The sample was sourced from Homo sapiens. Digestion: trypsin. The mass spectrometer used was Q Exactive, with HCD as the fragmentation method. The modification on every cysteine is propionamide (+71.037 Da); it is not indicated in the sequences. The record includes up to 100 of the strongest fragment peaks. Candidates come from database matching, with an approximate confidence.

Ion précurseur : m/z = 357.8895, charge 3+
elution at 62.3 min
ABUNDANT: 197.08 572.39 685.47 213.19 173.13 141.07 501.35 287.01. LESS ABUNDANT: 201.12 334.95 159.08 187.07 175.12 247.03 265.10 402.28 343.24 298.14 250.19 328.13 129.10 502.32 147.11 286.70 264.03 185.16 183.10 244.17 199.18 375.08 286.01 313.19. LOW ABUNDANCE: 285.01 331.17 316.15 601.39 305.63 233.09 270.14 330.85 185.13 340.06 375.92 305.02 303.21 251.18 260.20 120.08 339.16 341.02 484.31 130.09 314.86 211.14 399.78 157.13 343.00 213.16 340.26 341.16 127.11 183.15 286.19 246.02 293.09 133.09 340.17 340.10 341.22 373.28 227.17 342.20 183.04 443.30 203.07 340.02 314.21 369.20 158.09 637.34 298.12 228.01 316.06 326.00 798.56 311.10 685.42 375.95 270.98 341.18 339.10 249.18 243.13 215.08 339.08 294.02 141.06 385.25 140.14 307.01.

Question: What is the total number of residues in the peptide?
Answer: 10 residues in total.

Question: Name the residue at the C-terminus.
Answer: Arginine, i.e. R.

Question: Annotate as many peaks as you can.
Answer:
* 175.12 = y1
* 303.21 = y2
* 402.28 = y3
* 501.35 = y4
* 251.18 = y4²⁺
* 572.39 = y5
* 286.70 = y5²⁺
* 685.47 = y6
* 343.24 = y6²⁺
* 798.56 = y7
* 399.78 = y7²⁺
* 443.30 = y8²⁺
* 187.07 = b2
* 158.09 = y1-NH3
* 286.19 = y2-NH3
* 159.08 = a2
* 298.14 = int DSL-H2O
* 314.21 = int SLL
* 316.15 = int DSL
* 385.25 = int SLLA

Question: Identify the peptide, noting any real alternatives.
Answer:
* ADSLLAVVKR: 99%

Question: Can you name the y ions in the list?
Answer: y1, y2, y3, y4, y5, y6, y7 and y8.

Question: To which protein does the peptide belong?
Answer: Scaffold attachment factor B1 (SAFB, Q15424), residues 286 to 295; number of other genes with the same peptide: 1.